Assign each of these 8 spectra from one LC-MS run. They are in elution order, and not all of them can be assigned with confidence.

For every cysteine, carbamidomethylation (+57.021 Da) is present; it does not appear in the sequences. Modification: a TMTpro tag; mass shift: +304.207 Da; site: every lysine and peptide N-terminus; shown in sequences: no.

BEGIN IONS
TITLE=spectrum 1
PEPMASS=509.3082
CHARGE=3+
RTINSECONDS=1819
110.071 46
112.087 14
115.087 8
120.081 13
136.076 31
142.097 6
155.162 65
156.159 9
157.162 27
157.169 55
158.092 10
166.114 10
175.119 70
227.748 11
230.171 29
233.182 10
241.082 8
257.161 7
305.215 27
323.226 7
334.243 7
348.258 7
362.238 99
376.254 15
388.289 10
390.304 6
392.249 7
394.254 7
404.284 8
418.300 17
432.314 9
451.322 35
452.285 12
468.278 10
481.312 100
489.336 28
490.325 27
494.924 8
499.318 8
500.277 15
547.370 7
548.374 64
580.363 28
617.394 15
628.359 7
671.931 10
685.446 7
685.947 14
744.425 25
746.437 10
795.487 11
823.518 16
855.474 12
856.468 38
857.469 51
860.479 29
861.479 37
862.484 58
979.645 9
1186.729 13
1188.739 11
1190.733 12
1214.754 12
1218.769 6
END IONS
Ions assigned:
451.322	y1
580.363	y2
376.254	b1
489.336	b2
617.394	b3
746.437	b4
348.258	a1
305.215	intact tag
Possible identities:
1. AIQETVEK (0.80)
2. something else (0.20)

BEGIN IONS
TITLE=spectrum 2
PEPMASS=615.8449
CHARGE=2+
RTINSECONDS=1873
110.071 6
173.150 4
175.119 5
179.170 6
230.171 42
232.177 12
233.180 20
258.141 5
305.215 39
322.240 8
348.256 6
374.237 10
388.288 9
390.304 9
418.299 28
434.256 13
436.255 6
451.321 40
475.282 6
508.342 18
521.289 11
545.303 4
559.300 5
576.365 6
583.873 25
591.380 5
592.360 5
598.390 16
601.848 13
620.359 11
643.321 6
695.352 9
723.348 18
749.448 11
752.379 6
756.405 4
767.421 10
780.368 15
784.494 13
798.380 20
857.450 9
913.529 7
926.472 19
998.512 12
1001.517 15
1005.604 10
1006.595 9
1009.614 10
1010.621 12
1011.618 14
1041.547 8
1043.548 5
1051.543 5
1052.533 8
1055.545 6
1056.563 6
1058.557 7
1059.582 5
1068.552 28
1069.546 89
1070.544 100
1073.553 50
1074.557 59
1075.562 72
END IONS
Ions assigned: no ion series assigned
Possible identities: not identified

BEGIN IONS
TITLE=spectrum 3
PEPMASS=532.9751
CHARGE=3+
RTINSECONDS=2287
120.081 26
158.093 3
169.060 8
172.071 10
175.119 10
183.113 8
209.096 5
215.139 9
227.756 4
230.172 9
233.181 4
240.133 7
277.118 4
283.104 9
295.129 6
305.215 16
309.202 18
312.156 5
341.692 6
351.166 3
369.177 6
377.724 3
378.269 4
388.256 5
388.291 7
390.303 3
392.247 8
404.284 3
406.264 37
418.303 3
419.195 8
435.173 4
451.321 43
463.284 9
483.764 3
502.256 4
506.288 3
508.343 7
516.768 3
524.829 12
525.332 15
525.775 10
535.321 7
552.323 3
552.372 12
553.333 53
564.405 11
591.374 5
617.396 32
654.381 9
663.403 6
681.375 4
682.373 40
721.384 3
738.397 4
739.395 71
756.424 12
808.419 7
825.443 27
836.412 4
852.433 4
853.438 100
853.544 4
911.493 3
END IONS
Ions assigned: no ion series assigned
Possible identities: not identified

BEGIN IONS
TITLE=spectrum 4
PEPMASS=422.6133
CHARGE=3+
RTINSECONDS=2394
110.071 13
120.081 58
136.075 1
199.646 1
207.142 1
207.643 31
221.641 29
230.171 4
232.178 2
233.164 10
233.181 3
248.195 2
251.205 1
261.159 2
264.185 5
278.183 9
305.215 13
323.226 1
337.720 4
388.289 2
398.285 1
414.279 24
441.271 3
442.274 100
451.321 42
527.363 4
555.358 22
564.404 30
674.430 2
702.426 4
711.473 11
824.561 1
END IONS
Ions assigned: no ion series assigned
Possible identities: unknown

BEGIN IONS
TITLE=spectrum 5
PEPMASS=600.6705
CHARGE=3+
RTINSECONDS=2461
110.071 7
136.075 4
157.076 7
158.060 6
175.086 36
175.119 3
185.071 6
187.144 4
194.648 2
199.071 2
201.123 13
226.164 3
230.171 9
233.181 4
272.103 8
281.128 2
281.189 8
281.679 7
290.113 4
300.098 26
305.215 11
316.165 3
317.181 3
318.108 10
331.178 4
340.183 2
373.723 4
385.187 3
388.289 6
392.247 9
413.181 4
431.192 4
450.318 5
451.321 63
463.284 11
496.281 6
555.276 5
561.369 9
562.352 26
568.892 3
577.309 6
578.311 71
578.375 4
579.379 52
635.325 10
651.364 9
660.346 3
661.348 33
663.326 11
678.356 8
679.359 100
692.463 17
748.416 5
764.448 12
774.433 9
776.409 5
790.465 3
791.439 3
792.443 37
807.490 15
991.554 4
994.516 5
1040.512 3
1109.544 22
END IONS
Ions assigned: no ion series assigned
Possible identities: no peptide assigned

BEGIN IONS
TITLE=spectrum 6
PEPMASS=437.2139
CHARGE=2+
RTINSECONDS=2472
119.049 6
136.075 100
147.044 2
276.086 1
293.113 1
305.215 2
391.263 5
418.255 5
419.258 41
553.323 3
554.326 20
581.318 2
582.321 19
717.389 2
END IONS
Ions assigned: no ion series assigned
Possible identities: unidentified

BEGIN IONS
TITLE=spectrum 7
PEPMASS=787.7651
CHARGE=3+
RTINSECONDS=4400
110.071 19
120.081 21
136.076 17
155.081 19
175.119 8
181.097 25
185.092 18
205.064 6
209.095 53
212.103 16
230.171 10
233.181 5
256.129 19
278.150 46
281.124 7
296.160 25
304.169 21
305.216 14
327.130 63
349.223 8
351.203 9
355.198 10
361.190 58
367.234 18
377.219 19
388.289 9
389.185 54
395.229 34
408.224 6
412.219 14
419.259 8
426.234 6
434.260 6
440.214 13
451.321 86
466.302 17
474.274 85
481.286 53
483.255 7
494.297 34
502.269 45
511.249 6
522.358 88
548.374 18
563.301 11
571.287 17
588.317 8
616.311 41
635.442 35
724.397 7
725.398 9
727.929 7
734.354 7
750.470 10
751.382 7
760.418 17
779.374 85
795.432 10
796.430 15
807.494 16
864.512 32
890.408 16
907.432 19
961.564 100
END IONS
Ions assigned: no ion series assigned
Possible identities: unidentified

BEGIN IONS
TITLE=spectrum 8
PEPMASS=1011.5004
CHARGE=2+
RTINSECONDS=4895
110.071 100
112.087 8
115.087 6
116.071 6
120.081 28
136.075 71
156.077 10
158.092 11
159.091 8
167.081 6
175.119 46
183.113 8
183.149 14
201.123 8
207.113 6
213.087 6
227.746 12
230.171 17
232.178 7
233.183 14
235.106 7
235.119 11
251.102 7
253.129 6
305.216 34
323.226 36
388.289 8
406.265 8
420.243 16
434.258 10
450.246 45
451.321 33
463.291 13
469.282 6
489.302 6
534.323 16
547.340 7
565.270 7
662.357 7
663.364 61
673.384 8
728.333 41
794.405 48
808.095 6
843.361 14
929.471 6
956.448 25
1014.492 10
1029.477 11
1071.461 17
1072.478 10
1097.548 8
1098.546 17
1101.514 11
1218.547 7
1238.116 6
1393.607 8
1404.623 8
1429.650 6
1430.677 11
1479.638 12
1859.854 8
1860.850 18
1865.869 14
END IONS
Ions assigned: no ion series assigned
Possible identities: none found

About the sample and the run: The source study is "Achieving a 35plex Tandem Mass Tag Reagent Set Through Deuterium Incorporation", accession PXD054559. Species sampled: Homo sapiens. Proteins were digested with trypsin. Ion dissociation was performed by HCD.